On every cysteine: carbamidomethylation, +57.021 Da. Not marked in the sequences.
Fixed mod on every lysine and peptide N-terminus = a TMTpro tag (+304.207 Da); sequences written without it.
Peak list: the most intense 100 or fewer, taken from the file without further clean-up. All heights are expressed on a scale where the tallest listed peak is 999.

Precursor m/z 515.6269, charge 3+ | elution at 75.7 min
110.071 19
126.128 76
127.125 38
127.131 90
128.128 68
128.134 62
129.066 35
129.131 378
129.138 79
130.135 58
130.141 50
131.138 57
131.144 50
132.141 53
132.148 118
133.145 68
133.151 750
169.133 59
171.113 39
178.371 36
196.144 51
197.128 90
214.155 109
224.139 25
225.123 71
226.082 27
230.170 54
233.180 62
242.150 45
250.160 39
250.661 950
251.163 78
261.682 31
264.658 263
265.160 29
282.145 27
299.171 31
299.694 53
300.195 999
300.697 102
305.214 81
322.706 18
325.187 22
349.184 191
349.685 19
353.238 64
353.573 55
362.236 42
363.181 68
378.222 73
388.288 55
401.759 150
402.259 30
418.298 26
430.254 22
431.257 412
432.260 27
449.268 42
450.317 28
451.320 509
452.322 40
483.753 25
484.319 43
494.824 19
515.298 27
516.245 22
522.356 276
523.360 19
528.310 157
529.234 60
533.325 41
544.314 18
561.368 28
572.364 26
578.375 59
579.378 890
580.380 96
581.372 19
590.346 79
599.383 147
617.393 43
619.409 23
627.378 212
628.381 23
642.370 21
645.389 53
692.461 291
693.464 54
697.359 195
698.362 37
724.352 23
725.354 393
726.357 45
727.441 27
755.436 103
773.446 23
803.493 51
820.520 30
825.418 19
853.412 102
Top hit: GS[+79.9663]PVQLGAK (prob. 0.99)
Mods: phosphorylation on S2
Elemental formula: C53[13C]14H116N13[15N]4O21P
Bonds covered: 7 of 8
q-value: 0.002
Source protein: FYN-binding protein 1 (Fyb1, O35601)
Position in protein: 221-229
Organism: Mus musculus
Measured neutral mass: 1543.859 Da
Fragment matches:
m/z 451.32: y1
m/z 522.36: y2
m/z 261.68: y2^2
m/z 579.38: y3
m/z 692.46: y4
m/z 820.52: y5
m/z 362.24: b1
m/z 529.23: b2
m/z 725.35: b4
m/z 853.41: b5
m/z 561.37: y3-H2O
m/z 803.49: y5-NH3
m/z 431.26: b2-H3PO4
m/z 528.31: b3-H3PO4
m/z 627.38: b4-H3PO4
m/z 755.44: b5-H3PO4
m/z 697.36: a4
m/z 825.42: a5
m/z 129.07: GA internal
m/z 169.13: PV-CO internal
m/z 171.11: LG internal
m/z 197.13: PV internal
m/z 214.16: QL-CO internal
m/z 242.15: QL internal
m/z 299.17: QLG internal
m/z 325.19: PVQ internal
m/z 305.21: whole tag
m/z 126.13: reporter ion
m/z 127.13: reporter ion
m/z 127.13: reporter ion
m/z 128.13: reporter ion
m/z 128.13: reporter ion
m/z 129.13: reporter ion
m/z 129.14: reporter ion
m/z 130.14: reporter ion
m/z 130.14: reporter ion
m/z 131.14: reporter ion
m/z 131.14: reporter ion
m/z 132.14: reporter ion
m/z 132.15: reporter ion
m/z 133.15: reporter ion
m/z 133.15: reporter ion
m/z 432.26: b2-H3PO4 13C
m/z 452.32: y1 13C
m/z 523.36: y2 13C
m/z 580.38: y3 13C
m/z 628.38: b4-H3PO4 13C
m/z 693.46: y4 13C
m/z 698.36: a4 13C
m/z 726.36: b4 13C

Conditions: The sample was sourced from Mus musculus. Experimental condition: material: pancreas tissue; extract: phosphopeptide enrichment (Fe-NTA). Protein cleavage by trypsin. Fragmentation: HCD; instrument: Orbitrap Fusion Lumos.